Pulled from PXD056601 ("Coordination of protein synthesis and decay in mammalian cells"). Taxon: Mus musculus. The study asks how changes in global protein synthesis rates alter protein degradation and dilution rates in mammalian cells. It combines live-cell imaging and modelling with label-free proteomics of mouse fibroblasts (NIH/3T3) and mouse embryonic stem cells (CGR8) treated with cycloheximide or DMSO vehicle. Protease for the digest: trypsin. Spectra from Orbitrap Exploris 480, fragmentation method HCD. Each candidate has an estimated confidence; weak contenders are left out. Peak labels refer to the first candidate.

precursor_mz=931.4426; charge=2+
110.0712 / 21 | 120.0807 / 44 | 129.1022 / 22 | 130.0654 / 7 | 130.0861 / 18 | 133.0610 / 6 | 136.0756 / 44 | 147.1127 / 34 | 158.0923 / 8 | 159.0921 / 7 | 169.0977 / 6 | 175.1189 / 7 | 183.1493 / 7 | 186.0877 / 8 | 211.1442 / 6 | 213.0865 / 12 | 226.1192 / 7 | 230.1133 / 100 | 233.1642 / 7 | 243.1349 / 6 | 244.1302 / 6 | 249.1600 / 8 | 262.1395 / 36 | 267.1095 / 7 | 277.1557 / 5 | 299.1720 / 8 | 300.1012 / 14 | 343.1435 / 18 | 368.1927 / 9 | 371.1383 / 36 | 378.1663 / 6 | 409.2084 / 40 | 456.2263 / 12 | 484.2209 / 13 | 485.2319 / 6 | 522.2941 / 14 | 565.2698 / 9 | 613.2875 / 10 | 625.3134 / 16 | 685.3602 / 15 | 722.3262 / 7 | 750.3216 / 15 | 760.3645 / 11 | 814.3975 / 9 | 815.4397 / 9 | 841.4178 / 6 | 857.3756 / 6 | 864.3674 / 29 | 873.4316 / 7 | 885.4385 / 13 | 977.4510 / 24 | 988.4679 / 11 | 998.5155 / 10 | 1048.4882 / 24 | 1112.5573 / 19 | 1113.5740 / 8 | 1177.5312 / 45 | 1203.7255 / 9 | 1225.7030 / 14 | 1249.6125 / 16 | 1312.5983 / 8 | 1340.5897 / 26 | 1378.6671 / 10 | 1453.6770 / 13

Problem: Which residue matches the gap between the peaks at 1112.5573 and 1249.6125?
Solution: The peaks are 137.0552 apart, matching histidine (H) with residue mass 137.0589.

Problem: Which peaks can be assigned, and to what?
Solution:
147.1127	y1 +K
262.1395	y2 +D
409.2084	y3 +F
522.2941	y4 +L
685.3602	y5 +Y
814.3975	y6 +E
885.4385	y7 +A
998.5155	y8 +L
1112.5573	y9 +N
1249.6125	y10 +H
625.3134	y10(2+)
1378.6671	y11 +E
300.1012	b3 +(pyro)-QMG
371.1383	b4 +A
484.2209	b5 +I
750.3216	b7 +EH
864.3674	b8 +N
977.4510	b9 +L
1048.4882	b10 +A
1177.5312	b11 +E
1340.5897	b12 +Y
1453.6770	b13 +L
129.1022	y1-H2O
130.0861	y1-NH3
244.1302	y2-H2O
343.1435	a4
456.2263	a5
722.3262	a7
1312.5983	a12
243.1349	int(IE)
249.1600	int(YL-CO)
267.1095	int(EH)
277.1557	int(YL)
299.1720	int(NLA)
110.0712	imm. H
120.0807	imm. F
136.0756	imm. Y

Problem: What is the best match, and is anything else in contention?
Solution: (pyro)-QMGAIEHNLAEYLFDK
Est. probability: 99%

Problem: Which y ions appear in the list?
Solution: y1, y2, y3, y4, y5, y6, y7, y8, y9, y10 and y11.

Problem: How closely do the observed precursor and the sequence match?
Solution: The expected m/z is 931.4431, making the error -0.5 ppm.

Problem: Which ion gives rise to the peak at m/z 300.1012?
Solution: At m/z 300.1012: b3, corresponding to the first 3 residues (QMG), charge 1+.

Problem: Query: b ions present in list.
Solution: b3, b4, b5, b7, b8, b9, b10, b11, b12 and b13.